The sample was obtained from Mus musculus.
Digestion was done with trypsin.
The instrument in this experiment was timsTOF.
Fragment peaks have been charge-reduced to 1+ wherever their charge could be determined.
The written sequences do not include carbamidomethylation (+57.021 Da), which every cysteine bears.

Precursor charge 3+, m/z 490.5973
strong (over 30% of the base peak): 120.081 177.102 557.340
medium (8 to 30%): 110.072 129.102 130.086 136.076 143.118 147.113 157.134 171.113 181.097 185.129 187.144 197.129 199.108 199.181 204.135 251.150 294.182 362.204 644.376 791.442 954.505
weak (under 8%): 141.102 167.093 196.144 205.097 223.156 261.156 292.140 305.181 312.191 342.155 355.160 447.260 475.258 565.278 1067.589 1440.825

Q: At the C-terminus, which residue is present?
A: K = lysine.

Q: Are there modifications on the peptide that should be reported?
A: No modifications to list.

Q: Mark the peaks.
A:
F immonium	120.081
y1-H2O	129.102
y1-NH3	130.086
Y immonium	136.076
y1	147.113
internal-PT-CO	171.113
a2	177.102
internal-PT-H2O	181.097
internal-PT	199.108
b2	205.097
internal-PTI-H2O	294.182
internal-PTI	312.191
internal-PTIY	475.258
y5	557.340
y6	644.376
y7	791.442
y8	954.505
y9	1067.589

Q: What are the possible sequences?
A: GFPTIYFSPANKK, 99%

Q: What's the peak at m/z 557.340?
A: That's y5 at m/z 557.340, in other words the last 5 residues (PANKK), charge 1+.